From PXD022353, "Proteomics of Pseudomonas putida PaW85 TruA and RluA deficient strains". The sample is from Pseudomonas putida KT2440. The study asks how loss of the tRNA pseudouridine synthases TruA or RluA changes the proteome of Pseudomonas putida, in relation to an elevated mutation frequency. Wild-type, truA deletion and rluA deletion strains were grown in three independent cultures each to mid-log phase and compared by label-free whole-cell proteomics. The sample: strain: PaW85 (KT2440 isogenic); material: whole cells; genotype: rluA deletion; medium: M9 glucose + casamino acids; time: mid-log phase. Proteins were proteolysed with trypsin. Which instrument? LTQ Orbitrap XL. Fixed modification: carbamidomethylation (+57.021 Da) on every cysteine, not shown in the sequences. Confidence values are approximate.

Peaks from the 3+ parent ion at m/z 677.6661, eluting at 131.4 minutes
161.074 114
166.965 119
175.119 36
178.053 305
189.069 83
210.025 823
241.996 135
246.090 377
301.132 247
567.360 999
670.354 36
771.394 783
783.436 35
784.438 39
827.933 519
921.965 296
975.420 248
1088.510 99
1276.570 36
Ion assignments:
  161.074 a2
  175.119 y1
  189.069 b2
  246.090 b3
  567.360 y5
  771.394 y16++
  827.933 y17++
  921.965 y19++
Candidate: GMGMIGGRPGFGGSSDPVPVR (prob. 90%)
Modified residues: none | Calculated mass: 2029.9826 Da | Precursor error: -3.0 ppm | Share of listed intensity explained: 60% | Bond coverage: 6 of 20 | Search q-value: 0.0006 | Source protein: Multidrug efflux transport system-putative membrane fusion protein (mdtA, Q88GY1)